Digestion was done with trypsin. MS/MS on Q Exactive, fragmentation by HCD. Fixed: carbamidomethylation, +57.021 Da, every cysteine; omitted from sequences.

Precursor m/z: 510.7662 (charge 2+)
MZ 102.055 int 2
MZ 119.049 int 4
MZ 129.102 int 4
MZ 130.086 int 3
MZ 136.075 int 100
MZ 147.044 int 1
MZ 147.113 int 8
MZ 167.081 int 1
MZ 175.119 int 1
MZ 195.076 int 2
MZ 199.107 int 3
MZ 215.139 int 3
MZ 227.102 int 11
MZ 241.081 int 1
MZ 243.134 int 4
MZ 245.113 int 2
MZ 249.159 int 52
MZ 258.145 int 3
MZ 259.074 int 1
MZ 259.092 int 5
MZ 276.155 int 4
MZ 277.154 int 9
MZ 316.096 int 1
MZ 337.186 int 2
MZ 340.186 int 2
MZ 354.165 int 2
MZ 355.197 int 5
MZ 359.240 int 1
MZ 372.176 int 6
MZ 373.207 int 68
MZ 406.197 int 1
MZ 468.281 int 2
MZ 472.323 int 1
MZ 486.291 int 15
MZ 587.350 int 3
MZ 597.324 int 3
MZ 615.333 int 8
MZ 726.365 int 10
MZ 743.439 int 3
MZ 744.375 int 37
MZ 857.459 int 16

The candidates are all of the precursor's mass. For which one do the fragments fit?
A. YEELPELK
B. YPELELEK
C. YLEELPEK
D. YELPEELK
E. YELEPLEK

Selected: C, YLEELPEK.

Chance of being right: 99%
Peak annotations:
147.113,y1
276.155,y2
373.207,y3
486.291,y4
615.333,y5
744.375,y6
857.459,y7
277.154,b2
406.197,b3
129.102,y1-H2O
130.086,y1-NH3
258.145,y2-H2O
355.197,y3-H2O
468.281,y4-H2O
597.324,y5-H2O
726.365,y6-H2O
249.159,a2
199.107,internal PE-CO
215.139,internal LE-CO
227.102,internal PE
241.081,internal EE-H2O
243.134,internal LE
259.092,internal EE
340.186,internal ELP
354.165,internal LEE-H2O
372.176,internal LEE
102.055,immonium E
136.075,immonium Y